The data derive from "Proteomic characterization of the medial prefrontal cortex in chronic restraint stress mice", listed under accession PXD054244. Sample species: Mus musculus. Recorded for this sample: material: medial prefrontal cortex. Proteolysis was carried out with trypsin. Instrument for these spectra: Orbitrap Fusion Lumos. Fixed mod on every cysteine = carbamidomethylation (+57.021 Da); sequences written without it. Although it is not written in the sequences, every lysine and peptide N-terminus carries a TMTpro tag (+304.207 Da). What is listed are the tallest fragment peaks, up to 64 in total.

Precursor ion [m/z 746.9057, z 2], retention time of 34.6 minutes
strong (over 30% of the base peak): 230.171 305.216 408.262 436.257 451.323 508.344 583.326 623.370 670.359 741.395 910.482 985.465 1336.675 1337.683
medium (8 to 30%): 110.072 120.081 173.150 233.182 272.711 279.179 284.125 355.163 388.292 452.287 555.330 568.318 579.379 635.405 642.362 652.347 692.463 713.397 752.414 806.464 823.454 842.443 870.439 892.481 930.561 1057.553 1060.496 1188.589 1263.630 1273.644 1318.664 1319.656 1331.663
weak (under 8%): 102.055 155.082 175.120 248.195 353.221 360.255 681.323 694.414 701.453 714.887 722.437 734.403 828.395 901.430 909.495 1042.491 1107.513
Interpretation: MFESENK
Assignment confidence: 0.40
Other contenders: MFSEENK 0.40
Two adjacent residues could be the other way round.
Annotation (first sequence): immonium E (102.055), immonium F (120.081), tag ion (305.216), a1 (408.262), b1 (436.257), y1 (451.323), a2 (555.330), b2 (583.326), y3 (694.414), y5-H2O (892.481), y5 (910.482), b6 (1042.491), y6 (1057.553)